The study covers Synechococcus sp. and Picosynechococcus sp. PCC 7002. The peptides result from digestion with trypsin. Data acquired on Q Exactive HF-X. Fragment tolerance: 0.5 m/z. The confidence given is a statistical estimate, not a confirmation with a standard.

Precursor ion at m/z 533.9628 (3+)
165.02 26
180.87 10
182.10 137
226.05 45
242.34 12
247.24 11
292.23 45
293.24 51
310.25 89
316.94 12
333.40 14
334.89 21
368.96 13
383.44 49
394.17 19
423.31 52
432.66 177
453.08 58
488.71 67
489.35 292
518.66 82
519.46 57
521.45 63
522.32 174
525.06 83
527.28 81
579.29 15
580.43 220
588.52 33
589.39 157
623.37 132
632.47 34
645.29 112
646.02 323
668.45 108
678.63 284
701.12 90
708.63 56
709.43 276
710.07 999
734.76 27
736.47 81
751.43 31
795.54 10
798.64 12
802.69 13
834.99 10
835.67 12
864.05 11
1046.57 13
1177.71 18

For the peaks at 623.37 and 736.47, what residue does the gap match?
The distance between the peaks is 113.10, which fits the residue mass of leucine or isoleucine (L/I), 113.08.

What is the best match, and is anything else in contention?
DRLPDAPVLSLIQY
Est. probability: 0.99
Other candidates: none found

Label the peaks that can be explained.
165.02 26 ?
180.87 10 ?
182.10 137 y1
226.05 45 ?
242.34 12 ?
247.24 11 ?
292.23 45 y2-H2O
293.24 51 y2-NH3
310.25 89 y2
316.94 12 ?
333.40 14 ?
334.89 21 b6(2+)
368.96 13 ?
383.44 49 b7(2+)
394.17 19 ?
423.31 52 y3
432.66 177 b8(2+)
453.08 58 ?
488.71 67 ?
489.35 292 b9(2+)
518.66 82 ?
519.46 57 ?
521.45 63 ?
522.32 174 ?
525.06 83 ?
527.28 81 ?
579.29 15 ?
580.43 220 b11-H2O(2+)
588.52 33 ?
589.39 157 b11(2+)
623.37 132 y5
632.47 34 ?
645.29 112 ?
646.02 323 b12(2+)
668.45 108 b6
678.63 284 ?
701.12 90 b13-H2O(2+)
708.63 56 ?
709.43 276 ?
710.07 999 b13(2+)
734.76 27 ?
736.47 81 y6
751.43 31 ?
795.54 10 ?
798.64 12 ?
802.69 13 ?
834.99 10 ?
835.67 12 ?
864.05 11 ?
1046.57 13 ?
1177.71 18 b11

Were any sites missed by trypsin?
missed=1; after R2.